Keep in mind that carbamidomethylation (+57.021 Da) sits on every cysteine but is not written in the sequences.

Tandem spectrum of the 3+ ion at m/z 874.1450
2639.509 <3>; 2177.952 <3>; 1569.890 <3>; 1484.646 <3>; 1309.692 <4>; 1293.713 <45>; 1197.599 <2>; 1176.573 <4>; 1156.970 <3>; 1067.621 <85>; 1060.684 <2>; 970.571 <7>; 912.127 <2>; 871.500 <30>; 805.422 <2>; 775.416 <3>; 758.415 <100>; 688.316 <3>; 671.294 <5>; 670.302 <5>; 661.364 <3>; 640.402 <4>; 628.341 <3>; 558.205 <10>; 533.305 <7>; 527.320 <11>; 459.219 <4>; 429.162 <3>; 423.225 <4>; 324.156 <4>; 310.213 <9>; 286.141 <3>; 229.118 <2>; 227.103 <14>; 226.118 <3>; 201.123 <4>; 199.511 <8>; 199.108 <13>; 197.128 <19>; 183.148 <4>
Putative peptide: QTTDELLKDLGLPEPVLPQASSIR
ID confidence: 90%
Alternative assignments: none
Chemical formula: C115H194N30O39 | Calculated monoisotopic mass: 2619.4119 Da | Error: +0.5 ppm | Intensity explained: 86% | Backbone bonds with an ion: 8 of 23 | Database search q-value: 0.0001 | Order not fixed by the main ion series: Q1-L6, L7-L12, P13-E14, A20-R24
Identified fragments:
2639.509 <3> <unassigned>; 2177.952 <3> <unassigned>; 1569.890 <3> <unassigned>; 1484.646 <3> <unassigned>; 1309.692 <4> <b12-H2O>; 1293.713 <45> <y12>; 1197.599 <2> <b11-NH3>; 1176.573 <4> <unassigned>; 1156.970 <3> <unassigned>; 1067.621 <85> <y10>; 1060.684 <2> <unassigned>; 970.571 <7> <y9>; 912.127 <2> <unassigned>; 871.500 <30> <y8>; 805.422 <2> <unassigned>; 775.416 <3> <unassigned>; 758.415 <100> <y7>; 688.316 <3> <b6>; 671.294 <5> <b6-NH3>; 670.302 <5> <b6-H2O>; 661.364 <3> <y6>; 640.402 <4> <unassigned>; 628.341 <3> <unassigned>; 558.205 <10> <b5-NH3>; 533.305 <7> <y5>; 527.320 <11> <unassigned>; 459.219 <4> <unassigned>; 429.162 <3> <b4-NH3>; 423.225 <4> <int(PEPV)>; 324.156 <4> <int(PEP)>; 310.213 <9> <int(PVL)>; 286.141 <3> <int(DLG)>; 229.118 <2> <int(DL)>; 227.103 <14> <int(PE)>; 226.118 <3> <int(PQ)>; 201.123 <4> <int(SI)>; 199.511 <8> <unassigned>; 199.108 <13> <int(PE-CO)>; 197.128 <19> <int(PV)>; 183.148 <4> <unassigned>

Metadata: Sample source (organism): Schistosoma mansoni. Proteolysis: trypsin.